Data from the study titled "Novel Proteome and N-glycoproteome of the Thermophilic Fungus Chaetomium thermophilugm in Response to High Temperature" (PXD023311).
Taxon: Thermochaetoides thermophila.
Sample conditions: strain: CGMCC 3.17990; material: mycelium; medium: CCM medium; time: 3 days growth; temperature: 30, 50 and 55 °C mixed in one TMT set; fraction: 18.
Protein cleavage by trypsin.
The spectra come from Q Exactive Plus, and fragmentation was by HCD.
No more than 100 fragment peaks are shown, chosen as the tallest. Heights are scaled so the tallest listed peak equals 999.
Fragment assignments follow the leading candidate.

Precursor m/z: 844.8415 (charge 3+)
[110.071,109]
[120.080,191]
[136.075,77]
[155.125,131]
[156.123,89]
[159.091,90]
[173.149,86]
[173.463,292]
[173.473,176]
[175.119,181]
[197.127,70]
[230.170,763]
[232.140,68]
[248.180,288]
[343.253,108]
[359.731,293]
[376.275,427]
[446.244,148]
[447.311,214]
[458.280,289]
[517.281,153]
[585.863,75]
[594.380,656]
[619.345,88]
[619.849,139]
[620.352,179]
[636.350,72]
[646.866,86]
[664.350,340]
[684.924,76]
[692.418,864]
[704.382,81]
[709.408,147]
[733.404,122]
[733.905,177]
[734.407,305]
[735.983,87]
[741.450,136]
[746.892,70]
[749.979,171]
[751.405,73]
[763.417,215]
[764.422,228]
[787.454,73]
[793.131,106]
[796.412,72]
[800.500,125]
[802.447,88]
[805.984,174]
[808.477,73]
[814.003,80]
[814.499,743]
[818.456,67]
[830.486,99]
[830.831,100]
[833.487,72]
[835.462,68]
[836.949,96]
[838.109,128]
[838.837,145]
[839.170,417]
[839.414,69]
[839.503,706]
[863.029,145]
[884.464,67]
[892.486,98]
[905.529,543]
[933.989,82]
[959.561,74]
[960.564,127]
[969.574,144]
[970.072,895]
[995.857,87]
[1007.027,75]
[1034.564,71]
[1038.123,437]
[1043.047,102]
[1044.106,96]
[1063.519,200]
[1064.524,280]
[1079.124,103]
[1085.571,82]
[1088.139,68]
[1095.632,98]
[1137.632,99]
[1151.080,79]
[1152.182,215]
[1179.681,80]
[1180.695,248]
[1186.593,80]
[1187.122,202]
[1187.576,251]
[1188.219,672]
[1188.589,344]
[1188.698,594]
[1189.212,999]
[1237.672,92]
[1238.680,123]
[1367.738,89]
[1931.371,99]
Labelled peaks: b13^2 (970.07), y14^3 (692.42), whole tag (230.17), b10^2 (814.50), precursor-NH3^3 M+1 (839.50), y3 (594.38), y6 (905.53), y14^2 (1038.12), y1 (376.28), precursor-NH3^3 (839.17), b2 (458.28), y2 (447.31), imm F (120.08), b10-NH3^2 (805.98), b9^2 (749.98), y4 (709.41), b11^2 (863.03), precursor-H2O^3 (838.84), b1 (343.25), b15^2 (1079.12), y15^2 (1095.63), b8-NH3^2 (684.92), y5 (808.48), y7 (1034.56)
First choice: [TMT6plex]-LDK[TMT6plex]RPGLFLEPVDFAK[TMT6plex]
Match probability: 0.99
Mods: a TMT 6/10/11-plex tag on the N-terminus, a TMT 6/10/11-plex tag on K3 and a TMT 6/10/11-plex tag on K16
Chemical formula: C111[13C]12H197N24[15N]3O29
Calculated mass: 2531.5084 Da
Intensity explained: 42%
Bond coverage: 9 of 15
Observed mass: 2531.503 Da
Residues whose order the peaks leave open: K3-L9
Likely also present: [TMT6plex]-SEAFVQGDVETGFVDK[TMT6plex]WR, 3+, precursor 843.44. Ions: y1 (175.12), b2 (446.24), b3 (517.28), b4 (664.35), b5 (763.42), b8 (1063.52)